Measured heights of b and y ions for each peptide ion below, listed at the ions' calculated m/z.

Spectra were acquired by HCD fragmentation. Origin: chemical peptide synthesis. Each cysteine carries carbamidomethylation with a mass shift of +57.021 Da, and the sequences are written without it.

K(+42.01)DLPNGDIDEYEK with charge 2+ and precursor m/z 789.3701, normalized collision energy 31
147.113	6 (y1)
276.155	4 (y2)
286.140	93 (b2)
399.224	51 (b3)
439.219	8 (y3)
568.261	10 (y4)
590.262	19 (y10++)
646.804	8 (y11++)
683.288	14 (y5)
796.372	12 (y6)
911.399	5 (y7)
968.421	18 (y8)
1082.464	14 (y9)
1179.516	100 (y10)
1292.600	10 (y11)
1407.627	6 (y12)

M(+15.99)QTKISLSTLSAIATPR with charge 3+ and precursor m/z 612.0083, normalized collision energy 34
175.119	16 (y1)
272.172	12 (y2)
276.101	10 (b2)
279.174	2 (y5++)
353.184	3 (b6++)
358.208	1 (y7++)
373.219	18 (y3)
377.149	5 (b3)
409.726	5 (b7++)
444.257	58 (y4)
453.242	2 (b8++)
503.766	4 (b9++)
505.244	3 (b4)
557.341	55 (y5)
560.308	1 (b10++)
603.824	4 (b11++)
618.328	8 (b5)
628.378	46 (y6)
705.360	8 (b6)
715.410	100 (y7)
731.403	2 (b14++)
818.444	9 (b7)
828.494	17 (y8)
830.453	7 (b16++)
905.476	6 (b8)
929.541	6 (y9)
1006.524	9 (b9)
1016.573	5 (y10)

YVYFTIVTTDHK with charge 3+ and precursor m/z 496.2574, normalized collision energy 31
147.113	4 (y1)
263.139	45 (b2)
284.172	55 (y2)
301.151	6 (y5++)
350.685	6 (y6++)
399.199	12 (y3)
407.227	2 (y7++)
426.202	15 (b3)
457.751	7 (y8++)
500.246	25 (y4)
531.285	8 (y9++)
573.271	6 (b4)
601.294	100 (y5)
612.817	7 (y10++)
674.318	8 (b5)
700.362	89 (y6)
787.403	3 (b6)
813.446	31 (y7)
914.494	59 (y8)
1061.563	14 (y9)

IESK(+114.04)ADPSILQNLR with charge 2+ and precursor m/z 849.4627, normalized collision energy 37
175.119	6 (y1)
243.134	6 (b2)
288.203	1 (y2)
402.246	3 (y3)
530.305	5 (y4)
643.389	9 (y5)
756.473	3 (y6)
843.505	4 (y7)
940.557	100 (y8)
1055.584	16 (y9)
1126.621	16 (y10)
1368.759	1 (y11)
1455.791	3 (y12)

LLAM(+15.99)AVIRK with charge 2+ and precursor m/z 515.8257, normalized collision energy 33
147.113	15 (y1)
227.175	58 (b2)
298.213	19 (b3)
303.214	13 (y2)
367.223	19 (y6++)
402.742	71 (y7++)
416.298	21 (y3)
445.248	5 (b4)
459.284	43 (y8++)
515.366	25 (y4)
586.404	69 (y5)
728.438	6 (b7)
733.439	43 (y6)
804.476	100 (y7)
917.560	11 (y8)

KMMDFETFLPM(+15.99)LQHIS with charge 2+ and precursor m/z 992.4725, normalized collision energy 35
110.071	100 (immonium H)
219.134	9 (y2)
260.143	17 (b2)
356.193	71 (y3)
391.183	28 (b3)
484.251	9 (y4)
506.210	35 (b4)
572.264	3 (b9++)
597.336	13 (y5)
620.791	3 (b10++)
653.279	15 (b5)
744.371	3 (y6)
782.321	18 (b6)
841.424	53 (y7)
883.369	17 (b7)
954.508	11 (y8)
1030.437	32 (b8)
1101.576	4 (y9)
1143.521	65 (b9)
1202.624	7 (y10)
1331.666	4 (y11)
1387.609	4 (b11)